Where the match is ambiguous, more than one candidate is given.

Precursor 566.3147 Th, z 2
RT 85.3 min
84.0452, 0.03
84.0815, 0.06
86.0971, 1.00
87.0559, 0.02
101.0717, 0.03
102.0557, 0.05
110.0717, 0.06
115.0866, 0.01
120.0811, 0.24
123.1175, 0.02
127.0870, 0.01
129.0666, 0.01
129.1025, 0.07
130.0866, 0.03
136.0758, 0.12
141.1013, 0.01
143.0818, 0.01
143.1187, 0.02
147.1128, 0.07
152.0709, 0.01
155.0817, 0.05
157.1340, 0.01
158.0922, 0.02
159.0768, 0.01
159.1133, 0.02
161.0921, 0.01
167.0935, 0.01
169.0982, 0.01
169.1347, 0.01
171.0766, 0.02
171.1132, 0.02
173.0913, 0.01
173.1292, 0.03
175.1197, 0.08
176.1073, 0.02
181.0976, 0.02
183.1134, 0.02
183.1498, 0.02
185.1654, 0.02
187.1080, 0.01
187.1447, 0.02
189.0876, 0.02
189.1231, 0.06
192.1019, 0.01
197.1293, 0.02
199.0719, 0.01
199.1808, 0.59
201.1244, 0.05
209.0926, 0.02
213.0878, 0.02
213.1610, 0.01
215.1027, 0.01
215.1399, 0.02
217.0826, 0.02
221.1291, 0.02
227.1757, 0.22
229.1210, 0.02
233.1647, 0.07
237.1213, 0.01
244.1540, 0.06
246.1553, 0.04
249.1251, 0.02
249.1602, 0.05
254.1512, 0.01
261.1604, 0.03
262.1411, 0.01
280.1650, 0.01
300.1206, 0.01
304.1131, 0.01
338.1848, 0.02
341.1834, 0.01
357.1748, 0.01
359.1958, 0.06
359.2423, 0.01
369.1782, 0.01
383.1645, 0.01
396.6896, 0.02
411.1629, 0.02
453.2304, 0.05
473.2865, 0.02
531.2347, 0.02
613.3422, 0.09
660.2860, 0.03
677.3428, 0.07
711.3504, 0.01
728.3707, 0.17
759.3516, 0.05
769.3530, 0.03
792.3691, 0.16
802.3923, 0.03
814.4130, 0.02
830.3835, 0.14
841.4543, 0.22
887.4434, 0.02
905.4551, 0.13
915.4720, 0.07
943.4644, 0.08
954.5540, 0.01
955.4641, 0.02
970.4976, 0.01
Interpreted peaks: y1 +R = 175.1197; y2 +A = 246.1553; y3 +I = 359.2423; y4 +N = 473.2865; y6 +GM(ox) = 677.3428; y7 +N(deam) = 792.3691; y7++ = 396.6896; y8 +L = 905.4551; y8++ = 453.2304; b2 +LI = 227.1757; y1-NH3 = 158.0922; y6-CH4SO = 613.3422; y7-CH4SO = 728.3707; y8-CH4SO = 841.4543; a2 = 199.1808; LN(deam)-CO internal = 201.1244; LN(deam) internal = 229.1210; Imm-L/I = 86.0971; Imm-N = 87.0559
Match: LILN(deam)GM(ox)NIAR
Match probability: 99%
Could also be: none
PTMs: deamidation on N4 and oxidation on M6
Precursor mass error: +2.7 ppm
Matched intensity: 55%
Cleavages seen: 7 of 9
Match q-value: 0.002
From protein: Pyruvate kinase (pyk-1, B7WNA0)
Neutral mass: 1130.615 Da

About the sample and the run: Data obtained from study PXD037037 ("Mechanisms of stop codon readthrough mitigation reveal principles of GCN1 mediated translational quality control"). Species listed for the study: Caenorhabditis elegans and Homo sapiens. enzyme=trypsin. Spectra were recorded on Q Exactive HF using HCD fragmentation.